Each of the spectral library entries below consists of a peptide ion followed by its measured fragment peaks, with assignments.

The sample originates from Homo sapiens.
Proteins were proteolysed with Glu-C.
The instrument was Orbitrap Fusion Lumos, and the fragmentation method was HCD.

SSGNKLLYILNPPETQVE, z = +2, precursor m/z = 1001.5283
110.071 5
120.081 4
129.102 13
136.076 3 imm. Y
148.060 6 y1
178.253 23
178.263 3
226.155 12
230.114 6 int TQ
247.129 5 y2
310.152 3
324.156 7 int PPE
357.177 3 y3-H2O
407.193 5
424.220 6
425.204 5 int PPET
438.198 2 int NPPE
442.231 5
452.324 5
474.232 5 b5
509.309 3
519.294 8
525.269 2
535.253 4
537.304 17
553.263 12 int PPETQ
555.278 3 int PETQV
565.408 18
569.306 5 b6-H2O
587.316 9 b6
615.387 3
622.394 8
624.336 4
631.420 2
632.378 3
650.389 23
652.332 12 int PPETQV
700.399 14 b7
702.332 4 y6
728.472 6
735.477 9
763.473 17
781.375 6 y7-H2O
782.368 6
788.391 3
797.419 3
799.384 100 y7
803.500 2
813.459 4
863.462 13 b8
913.427 4 y8
926.535 7
959.527 3 b9-NH3
976.547 14 b9
1072.608 2 b10-NH3
1073.576 3
1089.630 8 b10
1090.628 9 b10 M+1
1091.617 3
1134.581 3
1186.651 7 b11-NH3
1194.982 3
1203.674 18 b11
1204.677 21 b11 M+1
Chance of being right: 99%

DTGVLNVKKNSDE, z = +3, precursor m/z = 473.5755
102.055 7 imm. E
110.072 18
120.081 5
122.081 5
126.055 6
129.102 100
130.050 7 y1-H2O
136.076 10
141.102 4
144.066 28
148.061 19 y1
157.097 6
157.134 9
171.077 6
178.255 10
185.129 4
189.087 35 a2
199.072 5 b2-H2O
199.181 9
200.140 9
217.082 11 b2
226.155 8
227.176 5
228.134 12
231.061 7
235.119 6
248.088 14
251.151 6
256.093 4 b3-H2O
304.915 8
322.188 8
327.203 6 int VLN
352.936 27
423.180 4
450.251 5
467.236 10 y8²⁺
467.623 6
479.723 9
515.258 10
523.778 24 y9²⁺
528.296 4
537.648 5
537.982 6
543.322 37
552.223 7
558.982 6
559.317 7
561.228 11
564.655 30
573.311 10 y10²⁺
581.348 9
582.251 11
586.020 11
592.257 7 y5
601.823 37 y11²⁺
602.012 6
607.353 8
645.396 10
653.288 8
677.318 7
720.352 15 y6
819.419 6 y7
933.462 9 y8
984.389 10
Chance of being right: 99%

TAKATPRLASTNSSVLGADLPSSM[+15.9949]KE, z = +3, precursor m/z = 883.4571
129.102 82
145.097 15 a2
173.092 10 b2
178.258 42
185.165 9
200.140 7 int AK
276.156 15 y2
357.177 11 int LGAD
372.225 17 b4
419.160 8 int PSSM[+15.9949]
423.191 7 y3
473.273 11 b5
483.256 7
510.224 12 y4
547.256 16 int PSSM[+15.9949]K
598.825 7
607.341 8
607.831 9
630.310 32 y6-CH4SO
641.351 7 b13-H2O²⁺
648.358 9
650.356 14 b13²⁺
657.363 8
675.861 16
676.361 18
684.867 52 b14-H2O²⁺
693.872 40 b14²⁺
694.309 100 y6
720.403 8
725.395 9
725.894 10
729.409 23
734.401 38 b15-H2O²⁺
743.402 35 b15²⁺
799.947 17 b16²⁺
800.449 19 b16²⁺ M+1
807.392 37 y7
828.457 9 b17²⁺
858.421 8 y8-CH4SO
862.460 8
877.792 7
910.547 7 b9
921.491 17 b19²⁺
922.419 19 y8
929.459 8 y9-CH4SO
978.536 10
986.481 41 y10-CH4SO
993.456 17 y9
1050.478 89 y10
1088.547 8 y21²⁺
1099.565 27 y11-CH4SO
1139.073 7 y22²⁺
1142.598 9 y23-CH4SO²⁺
1163.562 55 y11
1174.588 8 y23²⁺
1175.095 17 y23²⁺ M+1
1239.140 7
1262.628 9 y12
1299.708 8 b13
1368.719 10 b14-H2O
1369.723 11 b14-H2O M+1
1386.736 11 b14
1457.804 7 a15
1485.805 15 b15
Chance of being right: 99%

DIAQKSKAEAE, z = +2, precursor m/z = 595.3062
86.097 3 imm. L/I
101.071 4 imm. Q
102.055 2 imm. E
129.102 8
130.050 3 y1-H2O
148.061 16 y1
173.092 3
183.077 5
200.103 10 int AQ
201.087 6 y2-H2O
201.124 100 a2
216.135 2 int KS
219.098 21 y2
229.119 44 b2
239.151 3
240.135 4
272.125 2 int AEA
300.156 11 b3
317.182 4
328.199 2 int AQK
344.230 2 int KSK
372.708 2
408.227 4
428.216 4 b4
437.227 5
437.724 6
446.235 3
464.235 4
481.252 6 y9²⁺
481.754 29
486.763 4
508.286 5
522.283 5
531.288 3
538.296 8 b5-H2O
544.316 3
545.315 3
547.273 4 y5
586.804 4
587.300 9
615.352 5
616.351 6
634.305 12 y6
635.308 16
644.345 2
726.390 4
727.385 4
743.406 7
744.407 13
762.400 13 y7
763.403 22
772.439 2
814.443 7
815.446 16
825.464 2
843.477 3
873.444 5
874.439 7
890.458 2 y8
891.461 7
944.490 3
961.496 5 y9
962.499 20
972.519 5
Chance of being right: 99%

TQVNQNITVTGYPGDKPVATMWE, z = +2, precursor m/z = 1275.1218
159.092 9 imm. W
178.251 11
178.261 6
230.114 52 b2
243.109 18 int NQ
270.109 7 int PGD
317.114 15
329.182 19 b3
334.140 24 y2
342.178 11 int QVN
357.152 13 int NQN
369.214 6 int PVAT
398.204 40 int PGDK
443.226 12 b4
456.221 7 int VNQN
470.237 18 int QVNQ
553.275 10 b5-H2O
554.261 9 b5-NH3
569.305 10
571.285 19 b5
594.326 21 int PGDKPV
651.278 6
652.342 9
665.363 23
668.303 17 b6-NH3
685.327 15 b6
753.392 8
764.365 10
766.410 18
780.400 6 b7-H2O
781.388 20 b7-NH3
798.412 30 b7
833.387 18 y7
864.425 8
879.442 6
881.448 10 b8-H2O
882.442 11
897.451 21
961.482 15 y8
962.486 17 y8 M+1
980.517 11 b9-H2O
981.513 13 b9-H2O M+1
987.495 7
998.527 7 b9
999.529 7 b9 M+1
1083.533 16
1084.534 20
1213.576 9
1230.583 63 y11
1231.586 100
1303.636 7
1320.661 6
1394.648 12
1450.668 13 y13
1451.670 29
1551.714 20 y14
1552.717 50
1651.786 13
1652.788 15
1751.828 10 y16
1752.833 33
1865.918 6
1866.917 8
1980.960 8
Chance of being right: 99%

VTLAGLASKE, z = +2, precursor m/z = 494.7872
84.045 11 imm. E-H2O
84.081 45 imm. K-NH3
86.097 37 imm. L/I
101.071 5
102.055 7 imm. E
110.072 7
115.087 4
120.081 5
122.081 3
127.087 3
128.107 5
129.103 100
130.050 9 y1-H2O
136.076 4
141.102 13
145.097 8
147.077 3
148.061 16 y1
155.118 4
157.134 3
169.097 8
169.134 2
171.113 3
173.092 3
173.129 21 a2
178.252 11
178.262 3
183.113 9 b2-H2O
183.149 5
185.129 3
187.144 7
197.129 3
200.140 7
201.124 15 b2
211.144 4
215.139 3
216.135 7
217.082 3
226.155 10
235.093 7
240.135 4
242.150 5 int LAG
257.197 4
276.156 6 y2
282.182 4
296.197 10 b3-H2O
298.140 3
328.235 2
329.182 2 y7-H2O²⁺
363.188 7 y3
434.225 7 y4
467.248 4
535.972 5
536.306 3
593.347 5
593.679 3
602.030 3
604.331 15 y6
618.390 2
647.896 4
648.146 3
675.368 18 y7
788.452 16 y8
889.499 7 y9
Chance of being right: 99%